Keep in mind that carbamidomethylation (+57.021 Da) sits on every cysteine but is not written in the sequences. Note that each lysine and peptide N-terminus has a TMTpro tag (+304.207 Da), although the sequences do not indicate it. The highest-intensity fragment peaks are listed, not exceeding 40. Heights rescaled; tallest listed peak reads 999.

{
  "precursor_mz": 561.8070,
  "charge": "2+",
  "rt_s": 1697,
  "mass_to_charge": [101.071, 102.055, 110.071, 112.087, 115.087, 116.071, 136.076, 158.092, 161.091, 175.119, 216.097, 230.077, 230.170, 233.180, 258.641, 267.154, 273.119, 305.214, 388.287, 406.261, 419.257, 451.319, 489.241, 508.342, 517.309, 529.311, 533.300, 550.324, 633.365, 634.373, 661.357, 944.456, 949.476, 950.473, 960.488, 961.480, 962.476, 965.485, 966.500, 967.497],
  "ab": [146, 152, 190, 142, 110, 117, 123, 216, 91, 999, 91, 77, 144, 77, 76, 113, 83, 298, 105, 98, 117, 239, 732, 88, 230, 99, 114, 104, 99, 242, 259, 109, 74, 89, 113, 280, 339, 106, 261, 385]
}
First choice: TLDAQDR (confidence 0.60)
Identified fragments:
175.119	y1
489.241	y4
406.261	b1
634.373	b3
158.092	y1-NH3
273.119	y2-NH3
101.071	immonium Q
112.087	immonium R-NH3
305.214	whole tag

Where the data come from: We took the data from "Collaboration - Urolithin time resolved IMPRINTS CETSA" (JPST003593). Source species: Homo sapiens. HEK293 cells treated, heat-challenged (IMPRINTS-CETSA), soluble proteins digested, TMT16-labelled, pooled and fractionated offline; fractions analysed by LC-MS/MS on a Q Exactive. Recorded for this sample: strain: HEK293; material: cells; fraction: 2. Proteins were cut into peptides with trypsin. MS/MS on Q Exactive, fragmentation by HCD.